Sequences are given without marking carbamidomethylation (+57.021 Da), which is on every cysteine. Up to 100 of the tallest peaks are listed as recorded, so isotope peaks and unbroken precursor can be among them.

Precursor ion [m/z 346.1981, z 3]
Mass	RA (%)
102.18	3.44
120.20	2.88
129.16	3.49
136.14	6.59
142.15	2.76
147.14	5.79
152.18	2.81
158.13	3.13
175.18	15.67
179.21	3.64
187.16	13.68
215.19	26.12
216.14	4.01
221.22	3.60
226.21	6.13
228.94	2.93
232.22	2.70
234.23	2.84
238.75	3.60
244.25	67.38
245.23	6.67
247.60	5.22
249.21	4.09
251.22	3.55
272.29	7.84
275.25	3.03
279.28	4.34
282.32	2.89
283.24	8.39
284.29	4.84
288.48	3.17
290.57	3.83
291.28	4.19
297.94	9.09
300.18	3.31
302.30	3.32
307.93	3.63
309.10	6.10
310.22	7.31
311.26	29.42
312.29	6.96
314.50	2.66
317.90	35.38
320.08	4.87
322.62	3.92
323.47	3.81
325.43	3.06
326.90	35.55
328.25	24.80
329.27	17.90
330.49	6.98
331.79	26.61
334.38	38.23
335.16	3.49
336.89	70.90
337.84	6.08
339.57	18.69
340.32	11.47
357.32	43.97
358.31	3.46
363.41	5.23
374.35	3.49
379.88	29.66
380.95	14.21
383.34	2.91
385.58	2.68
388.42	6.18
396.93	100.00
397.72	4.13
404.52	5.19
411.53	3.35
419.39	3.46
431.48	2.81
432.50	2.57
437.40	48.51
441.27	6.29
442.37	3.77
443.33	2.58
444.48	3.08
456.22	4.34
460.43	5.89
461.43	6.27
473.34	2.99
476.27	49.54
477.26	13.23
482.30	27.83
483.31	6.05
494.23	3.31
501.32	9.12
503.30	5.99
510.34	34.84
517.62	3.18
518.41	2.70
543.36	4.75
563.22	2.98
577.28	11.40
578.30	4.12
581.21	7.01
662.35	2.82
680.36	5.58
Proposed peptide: QHLDSVLPK
Chance of being right: 98%
Mods: none
Formula: C46H77N13O14
Error: +1.1 ppm
Cleavages seen: 5 of 8
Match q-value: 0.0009
Precursor neutral mass: 1035.572 Da
Assignments:
147.14 y1+
244.25 y2+
357.32 y3+
456.22 y4+
543.36 y5+
494.23 b4+
581.21 b5+
680.36 b6+
396.93 b7++
331.79 b6-H2O++
358.31 y3+ M+1

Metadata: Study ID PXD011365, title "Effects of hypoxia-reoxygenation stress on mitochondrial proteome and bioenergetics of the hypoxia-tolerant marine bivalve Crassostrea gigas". Biological source: Magallana gigas. The sample: material: gill mitochondria; extract: phosphoprotein-enriched mitochondrial proteins. The peptides come from proteins digested with trypsin. Fragment tolerance: 0.5 m/z.